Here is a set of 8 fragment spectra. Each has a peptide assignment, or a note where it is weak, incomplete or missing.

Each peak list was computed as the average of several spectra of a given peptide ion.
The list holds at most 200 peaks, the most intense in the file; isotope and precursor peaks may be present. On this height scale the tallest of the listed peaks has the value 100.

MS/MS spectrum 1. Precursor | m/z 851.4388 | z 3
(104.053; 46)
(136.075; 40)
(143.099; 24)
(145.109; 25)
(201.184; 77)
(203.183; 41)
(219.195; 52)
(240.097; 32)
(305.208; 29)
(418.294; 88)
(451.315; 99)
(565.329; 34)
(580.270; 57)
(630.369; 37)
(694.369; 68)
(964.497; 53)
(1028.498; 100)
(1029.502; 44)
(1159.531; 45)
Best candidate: (itraq8)-LM(ox)EYGNMLVMEQENVK(itraq8)
Certainty: 0.90
Runners-up: none
Theoretical neutral mass: 2551.2946 Da; Matched intensity: 69%; Protein match: Ribulose bisphosphate carboxylase/oxygenase activase, chloroplastic (RCA, P10896)
Fragment ions: 104.053 immonium M; 136.075 immonium Y; 305.208 tag ion; 418.294 b1; 451.315 y1; 565.329 b2; 630.369 b3-64; 694.369 b3; 964.497 b6-64; 1028.498 b6; 1029.502 b6 13C; 1159.531 b7

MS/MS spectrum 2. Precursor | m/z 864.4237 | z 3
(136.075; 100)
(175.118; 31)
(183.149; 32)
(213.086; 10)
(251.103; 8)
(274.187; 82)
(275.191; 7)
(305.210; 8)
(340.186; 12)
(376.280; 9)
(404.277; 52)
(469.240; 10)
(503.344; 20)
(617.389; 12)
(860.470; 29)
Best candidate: (itraq8)-VVNEGGYTDYSPIEYNPDVR
Certainty: 0.90
Runners-up: none
Theoretical neutral mass: 2590.2494 Da; Matched intensity: 92%
Fragment ions: 136.075 immonium Y; 175.118 y1; 213.086 internal PD; 251.103 internal YS; 274.187 y2; 275.191 y2 13C; 305.210 tag ion; 340.186 internal PIE; 376.280 a1; 404.277 b1; 469.240 y4-17; 503.344 b2; 617.389 b3; 860.470 b6

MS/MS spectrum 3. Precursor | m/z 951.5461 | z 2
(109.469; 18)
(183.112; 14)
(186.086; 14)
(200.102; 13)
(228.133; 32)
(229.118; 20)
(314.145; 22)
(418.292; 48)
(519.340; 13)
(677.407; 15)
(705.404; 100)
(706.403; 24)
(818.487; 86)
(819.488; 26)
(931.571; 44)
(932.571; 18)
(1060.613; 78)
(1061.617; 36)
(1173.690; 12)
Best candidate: (itraq8)-ITGEILEIVAGANAQV
Certainty: 0.90
Runners-up: none
Theoretical neutral mass: 1901.0776 Da; Matched intensity: 95%; Protein match: ATP synthase gamma chain 1, chloroplastic (ATPC1, Q01908)
Fragment ions: 186.086 internal AN; 200.102 internal AQ; 228.133 y2-18; 229.118 y2-17; 314.145 internal NAQ; 418.292 b1; 519.340 b2; 677.407 a4; 705.404 b4; 706.403 b4 13C; 818.487 b5; 819.488 b5 13C; 931.571 b6; 932.571 b6 13C; 1060.613 b7; 1061.617 b7 13C; 1173.690 b8

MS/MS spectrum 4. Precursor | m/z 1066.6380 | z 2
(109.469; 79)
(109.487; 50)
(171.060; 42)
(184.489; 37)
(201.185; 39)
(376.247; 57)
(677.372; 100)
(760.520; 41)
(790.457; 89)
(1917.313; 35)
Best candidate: (itraq8)-ATAELLFGAGHPVIK(itraq8)
Certainty: 0.90
Runners-up: none
Theoretical neutral mass: 2131.2615 Da; Matched intensity: 51%; Protein match: Aspartate aminotransferase, chloroplastic (ASP5, P46248)
Fragment ions: 376.247 b1; 677.372 b4; 760.520 y4; 790.457 b5

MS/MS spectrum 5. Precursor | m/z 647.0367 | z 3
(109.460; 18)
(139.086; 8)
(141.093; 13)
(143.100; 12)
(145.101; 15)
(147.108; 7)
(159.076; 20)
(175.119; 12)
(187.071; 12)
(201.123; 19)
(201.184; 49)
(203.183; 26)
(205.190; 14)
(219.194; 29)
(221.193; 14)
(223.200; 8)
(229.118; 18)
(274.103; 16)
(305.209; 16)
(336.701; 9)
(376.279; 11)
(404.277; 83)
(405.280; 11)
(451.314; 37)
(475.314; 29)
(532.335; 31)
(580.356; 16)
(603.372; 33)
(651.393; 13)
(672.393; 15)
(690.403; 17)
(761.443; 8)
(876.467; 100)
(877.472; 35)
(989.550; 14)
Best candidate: (itraq8)-VAGASADILDAAEK(itraq8)
Certainty: 0.99
Runners-up: none
Theoretical neutral mass: 1938.0883 Da; Matched intensity: 70%; Protein match: Nodulin-related protein 2 (At1g13930, Q9XI93)
Fragment ions: 159.076 internal AS; 187.071 internal AD; 201.123 internal DI-28; 229.118 internal DI; 274.103 internal SAD; 305.209 tag ion; 376.279 a1; 404.277 b1; 405.280 b1 13C; 451.314 y1; 475.314 b2; 532.335 b3; 580.356 y2; 603.372 b4; 651.393 y3; 672.393 b5-18; 690.403 b5; 761.443 b6; 876.467 b7; 877.472 b7 13C; 989.550 b8

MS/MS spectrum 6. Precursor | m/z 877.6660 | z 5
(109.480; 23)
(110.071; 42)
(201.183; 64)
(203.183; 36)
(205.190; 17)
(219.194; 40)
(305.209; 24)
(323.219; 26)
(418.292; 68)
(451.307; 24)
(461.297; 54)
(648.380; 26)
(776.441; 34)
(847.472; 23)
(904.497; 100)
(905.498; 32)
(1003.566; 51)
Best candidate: (itraq8)-ITEQAGVVLTLDPK(itraq8)PIEGDWNGAGC(cam)HTNYSTK(itraq8)
Certainty: 0.60
Runners-up: another sequence or form (0.40)
Fragment ions: 110.071 immonium H; 305.209 tag ion; 418.292 b1; 451.307 y1; 648.380 b3; 776.441 b4; 847.472 b5; 904.497 b6; 905.498 b6 13C; 1003.566 b7

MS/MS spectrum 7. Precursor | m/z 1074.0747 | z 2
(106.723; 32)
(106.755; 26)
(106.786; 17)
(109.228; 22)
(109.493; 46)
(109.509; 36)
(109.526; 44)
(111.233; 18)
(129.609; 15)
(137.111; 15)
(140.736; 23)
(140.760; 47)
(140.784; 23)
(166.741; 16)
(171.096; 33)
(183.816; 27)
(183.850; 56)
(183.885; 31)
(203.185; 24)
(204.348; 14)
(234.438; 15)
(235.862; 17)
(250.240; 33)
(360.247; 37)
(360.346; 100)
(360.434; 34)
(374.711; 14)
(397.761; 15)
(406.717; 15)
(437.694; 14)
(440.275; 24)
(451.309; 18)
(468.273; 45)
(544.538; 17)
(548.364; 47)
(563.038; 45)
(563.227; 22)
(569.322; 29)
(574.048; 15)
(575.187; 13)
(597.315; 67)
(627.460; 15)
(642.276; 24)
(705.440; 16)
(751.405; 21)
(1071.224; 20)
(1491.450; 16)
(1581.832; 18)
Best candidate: (itraq8)-YEPGWWDTFLPK(itraq8)
Certainty: 0.90
Runners-up: none
Theoretical neutral mass: 2146.1349 Da; Matched intensity: 19%; Protein match: Protein YCF54, chloroplastic (YCF54, Q9LVM3)
Fragment ions: 440.275 a1; 451.309 y1; 468.273 b1; 548.364 y2; 569.322 a2; 597.315 b2; 751.405 b4

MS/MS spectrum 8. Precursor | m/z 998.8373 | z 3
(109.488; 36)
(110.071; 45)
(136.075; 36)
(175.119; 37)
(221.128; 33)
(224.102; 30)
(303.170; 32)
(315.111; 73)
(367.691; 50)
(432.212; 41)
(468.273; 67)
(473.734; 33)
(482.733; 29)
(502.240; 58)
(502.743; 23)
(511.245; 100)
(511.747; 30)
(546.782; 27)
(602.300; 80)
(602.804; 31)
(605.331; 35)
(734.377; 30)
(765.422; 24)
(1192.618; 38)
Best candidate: (itraq8)-YHEETGVTFASLYPGC(cam)IATTGLFR
Certainty: 0.90
Runners-up: none
Theoretical neutral mass: 2993.4900 Da; Matched intensity: 88%; Protein match: Protochlorophyllide reductase C, chloroplastic (PORC, O48741)
Fragment ions: 110.071 immonium H; 136.075 immonium Y; 175.119 y1; 303.170 b2^2; 315.111 internal PGC(cam); 367.691 b3^2; 432.212 b4^2; 468.273 b1; 473.734 b5-18^2; 482.733 b5^2; 502.240 b6-18^2; 502.743 b6-18^2 13C; 511.245 b6^2; 511.747 b6^2 13C; 602.300 b8-18^2; 602.804 b8-18^2 13C; 605.331 b2; 734.377 b3; 765.422 y7; 1192.618 y11

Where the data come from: Species: Arabidopsis thaliana. Fragmentation was carried out by HCD.